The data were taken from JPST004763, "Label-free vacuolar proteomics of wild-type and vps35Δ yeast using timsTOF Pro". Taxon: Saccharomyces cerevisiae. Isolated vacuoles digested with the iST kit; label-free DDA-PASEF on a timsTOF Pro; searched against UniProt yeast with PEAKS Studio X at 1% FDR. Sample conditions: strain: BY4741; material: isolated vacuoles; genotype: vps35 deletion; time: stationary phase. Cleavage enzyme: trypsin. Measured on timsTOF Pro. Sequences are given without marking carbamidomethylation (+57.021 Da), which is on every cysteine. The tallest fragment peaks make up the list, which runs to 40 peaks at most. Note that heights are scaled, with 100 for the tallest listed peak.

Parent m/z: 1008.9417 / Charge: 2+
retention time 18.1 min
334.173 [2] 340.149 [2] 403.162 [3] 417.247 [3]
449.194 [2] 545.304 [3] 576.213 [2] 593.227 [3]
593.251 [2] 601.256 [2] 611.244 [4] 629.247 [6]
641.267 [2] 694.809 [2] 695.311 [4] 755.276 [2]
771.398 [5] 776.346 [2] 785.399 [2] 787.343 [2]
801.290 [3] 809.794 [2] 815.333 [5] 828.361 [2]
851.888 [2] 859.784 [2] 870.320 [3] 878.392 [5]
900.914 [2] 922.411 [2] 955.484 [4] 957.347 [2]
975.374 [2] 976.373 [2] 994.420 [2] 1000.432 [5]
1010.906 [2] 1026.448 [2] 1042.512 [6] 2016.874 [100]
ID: SSSFGYWCSPSPEQLER
Chance of being right: 0.99
Modifications: only the fixed ones
Calculated mass: 2015.8683 Da
Precursor error: +0.3 ppm
Bond coverage: 9 of 16
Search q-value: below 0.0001
Organism: Saccharomyces cerevisiae
Stretches of unproven order: F4-G5, P10-S11, P12-E13, L15-R17
Identified fragments: 417.247 (y3); 545.304 (y4); 601.256 (a6); 611.244 (b6-H2O); 629.247 (b6); 694.809 (y11++); 771.398 (y6); 776.346 (y12++); 787.343 (a7); 815.333 (b7); 878.392 (y14++); 955.484 (y8); 957.347 (b8-H2O); 975.374 (b8); 976.373 (b8 isotope); 1000.432 (p-NH3++); 1042.512 (y9); 2016.874 (p)